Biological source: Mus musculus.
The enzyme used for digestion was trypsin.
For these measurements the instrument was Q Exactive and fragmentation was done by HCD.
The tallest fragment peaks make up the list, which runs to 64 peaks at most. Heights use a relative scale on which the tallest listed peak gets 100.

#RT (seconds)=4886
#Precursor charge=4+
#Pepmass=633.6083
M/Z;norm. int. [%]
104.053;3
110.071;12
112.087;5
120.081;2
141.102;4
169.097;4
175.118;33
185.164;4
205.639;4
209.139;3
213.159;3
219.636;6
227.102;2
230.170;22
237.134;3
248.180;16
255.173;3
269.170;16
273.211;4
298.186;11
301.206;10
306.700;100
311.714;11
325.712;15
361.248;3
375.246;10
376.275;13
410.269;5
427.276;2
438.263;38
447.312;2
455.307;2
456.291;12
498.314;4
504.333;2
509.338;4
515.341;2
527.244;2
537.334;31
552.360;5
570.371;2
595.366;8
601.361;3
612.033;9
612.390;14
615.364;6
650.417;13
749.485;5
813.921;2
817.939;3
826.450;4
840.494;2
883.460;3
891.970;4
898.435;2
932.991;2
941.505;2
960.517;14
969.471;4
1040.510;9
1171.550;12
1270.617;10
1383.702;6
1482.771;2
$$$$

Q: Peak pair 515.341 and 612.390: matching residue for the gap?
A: Gap 97.049: proline (P), residue mass 97.053.

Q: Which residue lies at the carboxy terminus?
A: R, arginine.

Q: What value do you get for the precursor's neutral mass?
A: The neutral mass is 2530.404 Da, from (m/z − 1.00728) × 4.

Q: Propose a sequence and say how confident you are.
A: {"[TMT6plex]-AHVIVMAATNRPNSIDPALRR": "secure"}

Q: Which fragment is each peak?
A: 104.053 [M immonium] | 110.071 [H immonium] | 112.087 [R-NH3 immonium] | 141.102 [int. PA-CO] | 169.097 [int. PA] | 175.118 [y1] | 185.164 [int. VI-CO] | 209.139 [int. HV-CO] | 213.159 [int. VI] | 219.636 [b2²⁺] | 230.170 [tag ion] | 237.134 [int. HV] | 269.170 [b3²⁺] | 273.211 [a1] | 298.186 [y5-NH3²⁺] | 301.206 [b1] | 306.700 [y5²⁺] | 325.712 [b4²⁺] | 375.246 [b5²⁺] | 410.269 [a2] | 427.276 [y3-NH3] | 438.263 [b2] | 498.314 [y4-NH3] | 509.338 [a3] | 515.341 [y4] | 527.244 [int. PNSID] | 537.334 [b3] | 595.366 [y5-NH3] | 612.390 [y5] | 650.417 [b4] | 749.485 [b5] | 817.939 [y15-NH3²⁺] | 826.450 [y15²⁺] | 883.460 [y16-NH3²⁺] | 891.970 [y16²⁺] | 932.991 [y17-NH3²⁺] | 941.505 [y17²⁺] | 960.517 [b16²⁺]

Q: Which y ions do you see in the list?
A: y1, y4, y5, y15, y16 and y17.

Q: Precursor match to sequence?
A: Since the calculated m/z is 633.6102, the error works out to -3.0 ppm.

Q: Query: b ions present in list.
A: b1, b2, b3, b4, b5 and b16.